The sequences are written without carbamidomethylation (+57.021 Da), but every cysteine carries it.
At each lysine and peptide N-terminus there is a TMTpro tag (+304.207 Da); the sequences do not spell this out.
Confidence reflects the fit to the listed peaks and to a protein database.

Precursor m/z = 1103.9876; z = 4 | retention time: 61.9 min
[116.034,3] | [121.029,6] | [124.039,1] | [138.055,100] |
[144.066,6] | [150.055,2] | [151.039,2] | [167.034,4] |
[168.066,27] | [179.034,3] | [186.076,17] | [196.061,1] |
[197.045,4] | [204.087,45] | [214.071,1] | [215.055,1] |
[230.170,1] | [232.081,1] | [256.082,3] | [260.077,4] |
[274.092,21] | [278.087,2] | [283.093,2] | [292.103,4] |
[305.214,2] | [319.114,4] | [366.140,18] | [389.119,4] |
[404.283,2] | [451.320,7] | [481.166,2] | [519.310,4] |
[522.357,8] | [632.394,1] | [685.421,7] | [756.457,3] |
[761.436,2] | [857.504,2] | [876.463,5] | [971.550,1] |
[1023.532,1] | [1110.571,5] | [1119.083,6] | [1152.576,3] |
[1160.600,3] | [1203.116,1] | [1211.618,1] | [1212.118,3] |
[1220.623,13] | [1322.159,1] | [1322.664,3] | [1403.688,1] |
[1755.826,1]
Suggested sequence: VDLEDFENNTAYAK plus an N-glycan near 2175 Da; its composition is open, taking the precursor as the M+1 isotope peak
Estimated probability: 90%
Neutral mass: 4411.921 Da
Assigned peaks: {"HexNAc fragment oxonium": 138.055, "HexNAc fragment oxonium": 144.066, "HexNAc-2H2O oxonium": 168.066, "HexNAc-H2O oxonium": 186.076, "HexNAc oxonium": 204.087, "cleaved tag": 305.214, "HexHexNAc oxonium": 366.140, "b1": 404.283, "y1": 451.320, "b2": 519.310, "y2": 522.357, "b3": 632.394, "y3": 685.421, "y4": 756.457, "b4": 761.436, "y5": 857.504, "b5": 876.463, "y6": 971.550, "b6": 1023.532, "Y0²⁺": 1119.083, "b7": 1152.576, "Y1²⁺": 1220.623, "Y2²⁺": 1322.159}

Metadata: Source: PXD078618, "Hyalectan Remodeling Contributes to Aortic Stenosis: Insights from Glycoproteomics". Organism of origin: Homo sapiens. Guanidine HCl extracts of valve leaflets; reduction, alkylation, trypsin/LysC digestion, C18 cleanup, TMTpro 16plex labelling, HILIC-Z glycopeptide enrichment into 16 fractions; nanoLC C18 on Orbitrap Ascend with HCD-alt-EThcD. Sample details: material: aortic valve leaflet; extract: guanidine HCl extract, glycopeptide enriched (HILIC-Z); multiplexed groups: control valve, noncalcified and calcified regions of diseased valve, pooled reference. Proteins were digested with trypsin. How were the spectra acquired? On Orbitrap Ascend, using HCD.